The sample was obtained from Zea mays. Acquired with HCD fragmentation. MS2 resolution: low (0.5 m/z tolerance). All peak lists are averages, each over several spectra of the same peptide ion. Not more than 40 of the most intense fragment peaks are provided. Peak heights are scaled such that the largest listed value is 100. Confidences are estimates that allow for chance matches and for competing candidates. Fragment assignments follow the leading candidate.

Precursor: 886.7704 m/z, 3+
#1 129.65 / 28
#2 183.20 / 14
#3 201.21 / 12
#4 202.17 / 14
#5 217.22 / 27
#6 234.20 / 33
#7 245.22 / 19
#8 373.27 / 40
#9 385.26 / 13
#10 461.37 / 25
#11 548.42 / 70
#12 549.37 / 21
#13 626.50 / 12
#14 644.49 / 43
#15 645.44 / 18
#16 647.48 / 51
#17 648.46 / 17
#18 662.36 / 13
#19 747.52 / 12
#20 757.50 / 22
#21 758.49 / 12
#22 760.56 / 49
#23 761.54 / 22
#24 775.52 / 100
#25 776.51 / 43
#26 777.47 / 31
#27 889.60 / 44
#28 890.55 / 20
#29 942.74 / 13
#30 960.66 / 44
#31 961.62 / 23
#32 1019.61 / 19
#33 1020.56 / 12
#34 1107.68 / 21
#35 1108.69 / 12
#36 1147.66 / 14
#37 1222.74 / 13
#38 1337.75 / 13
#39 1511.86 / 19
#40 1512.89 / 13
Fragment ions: b7 at 775.52, y5 at 548.42, y6 at 647.48, y7 at 760.56, y8 at 889.60, y9 at 960.66, b6 at 644.49, y2 at 234.20, y2-17 at 217.22, y4 at 461.37, y9 M+1 at 961.62, y7 M+1 at 761.54, b7-18 at 757.50, y10 at 1107.68, y5 M+1 at 549.37, y8 M+1 at 890.55, b9 at 1019.61, y14 at 1511.86, b6 M+1 at 645.44, y6 M+1 at 648.46, b10 at 1147.66, y12 at 1337.75, y11 at 1222.74, y17^2+ at 942.74, y14 M+1 at 1512.89, b6-18 at 626.50, a7 or y14-18^2+ at 747.52, b9 M+1 at 1020.56, y10 M+1 at 1108.69
Best match: KLDSTVMPFQSSDDFAELVSNISK
Match probability: 99%
Mods: none
Molecular formula: C116H184N28O41S
Theoretical neutral mass: 2657.2894 Da
Explained intensity: 77%